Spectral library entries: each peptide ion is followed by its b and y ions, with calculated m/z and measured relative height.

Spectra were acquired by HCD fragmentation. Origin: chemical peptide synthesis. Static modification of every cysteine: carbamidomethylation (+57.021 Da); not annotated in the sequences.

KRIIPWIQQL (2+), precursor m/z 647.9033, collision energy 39
[
1. 132.102=16 [y1]
2. 260.160=14 [y2]
3. 285.203=21 [b2]
4. 304.716=5 [b5^2]
5. 388.219=3 [y3]
6. 397.755=23 [b6^2]
7. 398.287=16 [b3]
8. 454.297=10 [b7^2]
9. 511.371=70 [b4]
10. 518.327=4 [b8^2]
11. 582.356=2 [b9^2]
12. 608.424=9 [b5]
13. 784.435=2 [y6]
14. 794.504=100 [b6]
15. 907.588=47 [b7]
16. 1035.646=30 [b8]
17. 1163.705=1 [b9]
]

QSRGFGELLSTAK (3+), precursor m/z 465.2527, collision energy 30
[
1. 147.113=28 [y1]
2. 216.098=1 [b2]
3. 218.150=29 [y2]
4. 260.160=6 [y5^2]
5. 288.648=1 [b5^2]
6. 316.703=4 [y6^2]
7. 317.159=1 [b6^2]
8. 319.198=21 [y3]
9. 372.199=1 [b3]
10. 381.680=6 [b7^2]
11. 406.230=100 [y4]
12. 429.220=17 [b4]
13. 438.222=3 [b8^2]
14. 519.314=96 [y5]
15. 576.289=7 [b5]
16. 589.830=1 [y11^2]
17. 624.323=4 [b12^2]
18. 632.398=43 [y6]
19. 633.310=19 [b6]
20. 761.440=7 [y7]
21. 762.353=66 [b7]
22. 818.462=6 [y8]
23. 875.437=20 [b8]
]

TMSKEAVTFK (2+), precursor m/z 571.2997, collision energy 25
[
1. 147.113=23 [y1]
2. 233.095=37 [b2]
3. 294.181=19 [y2]
4. 320.127=9 [b3]
5. 395.229=18 [y3]
6. 411.740=7 [y7^2]
7. 448.222=3 [b4]
8. 455.256=80 [y8^2]
9. 494.297=8 [y4]
10. 520.776=29 [y9^2]
11. 565.334=13 [y5]
12. 577.265=6 [b5]
13. 648.302=7 [b6]
14. 694.377=33 [y6]
15. 747.371=11 [b7]
16. 822.472=19 [y7]
17. 848.418=9 [b8]
18. 909.504=100 [y8]
19. 995.487=6 [b9]
]

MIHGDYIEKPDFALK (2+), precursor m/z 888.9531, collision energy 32
[
1. 147.113=20 [y1]
2. 245.132=3 [b2]
3. 260.197=23 [y2]
4. 331.234=16 [y3]
5. 382.191=80 [b3]
6. 439.212=10 [b4]
7. 478.302=33 [y4]
8. 544.266=14 [b9^2]
9. 554.239=28 [b5]
10. 593.329=4 [y5]
11. 612.337=2 [y10^2]
12. 650.306=3 [b11^2]
13. 669.851=2 [y11^2]
14. 690.382=71 [y6]
15. 698.361=9 [y12^2]
16. 717.302=30 [b6]
17. 723.840=1 [b12^2]
18. 759.358=5 [b13^2]
19. 766.891=100 [y13^2]
20. 815.900=4 [b14^2]
21. 818.477=22 [y7]
22. 823.433=7 [y14^2]
23. 830.387=21 [b7]
24. 947.520=21 [y8]
25. 959.429=20 [b8]
26. 1060.604=15 [y9]
27. 1087.524=8 [b9]
28. 1184.577=1 [b10]
29. 1223.667=14 [y10]
30. 1299.604=6 [b11]
31. 1338.694=10 [y11]
32. 1395.715=37 [y12]
33. 1446.672=2 [b12]
34. 1517.709=3 [b13]
35. 1532.774=6 [y13]
36. 1630.793=1 [b14]
]

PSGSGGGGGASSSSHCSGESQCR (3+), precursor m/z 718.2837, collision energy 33
[
1. 175.119=11 [y1]
2. 185.092=53 [b2]
3. 242.114=28 [b3]
4. 329.146=22 [b4]
5. 335.150=6 [y2]
6. 386.167=6 [b5]
7. 550.240=23 [y4]
8. 560.717=14 [y9^2]
9. 647.749=5 [y11^2]
10. 665.757=9 [b16^2]
11. 691.265=11 [y12^2]
12. 734.781=16 [y13^2]
13. 736.304=29 [y6]
14. 770.299=9 [y14^2]
15. 798.810=17 [y15^2]
16. 823.336=42 [y7]
17. 827.321=22 [y16^2]
18. 855.831=28 [y17^2]
19. 884.342=41 [y18^2]
20. 912.853=80 [y19^2]
21. 956.369=43 [y20^2]
22. 983.367=56 [y8]
23. 984.880=100 [y21^2]
24. 989.866=8 [b22^2]
25. 1028.396=11 [y22^2]
26. 1033.418=7 [b14]
27. 1120.426=14 [y9]
28. 1207.458=7 [y10]
29. 1294.490=7 [y11]
30. 1468.554=6 [y13]
]

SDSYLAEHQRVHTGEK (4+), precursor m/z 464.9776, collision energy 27
[
1. 147.113=10 [y1]
2. 203.066=39 [b2]
3. 290.098=5 [b3]
4. 333.177=3 [y3]
5. 364.528=4 [y9^3]
6. 413.730=2 [y7^2]
7. 431.222=16 [y11^3]
8. 434.225=8 [y4]
9. 468.916=49 [y12^3]
10. 477.759=10 [y8^2]
11. 523.271=27 [y13^3]
12. 546.289=24 [y9^2]
13. 552.281=92 [y14^3]
14. 590.624=24 [y15^3]
15. 610.810=23 [y10^2]
16. 646.329=98 [y11^2]
17. 702.871=100 [y12^2]
18. 784.402=11 [y13^2]
19. 827.918=1 [y14^2]
]

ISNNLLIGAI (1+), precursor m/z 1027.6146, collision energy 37
[
1. 132.102=5 [y1]
2. 201.123=9 [b2]
3. 315.166=10 [b3]
4. 429.209=100 [b4]
5. 542.293=57 [b5]
6. 655.377=9 [b6]
]

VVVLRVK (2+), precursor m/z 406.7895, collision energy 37
[
1. 147.113=2 [y1]
2. 199.144=21 [b2]
3. 246.181=3 [y2]
4. 298.213=1 [b3]
5. 307.721=3 [y5^2]
6. 357.255=1 [y6^2]
7. 402.282=7 [y3]
8. 515.366=34 [y4]
9. 567.398=2 [b5]
10. 614.435=100 [y5]
11. 713.503=30 [y6]
]

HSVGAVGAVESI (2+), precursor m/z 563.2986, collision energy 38
[
1. 110.071=27 [immonium H]
2. 132.102=51 [y1]
3. 219.134=68 [y2]
4. 225.098=23 [b2]
5. 276.150=12 [b6^2]
6. 304.661=19 [b7^2]
7. 324.167=9 [b3]
8. 340.180=9 [b8^2]
9. 348.177=4 [y3]
10. 381.188=7 [b4]
11. 389.714=1 [b9^2]
12. 452.225=36 [b5]
13. 551.294=23 [b6]
14. 608.315=58 [b7]
15. 679.352=100 [b8]
16. 778.421=27 [b9]
17. 907.463=9 [b10]
18. 994.495=2 [b11]
]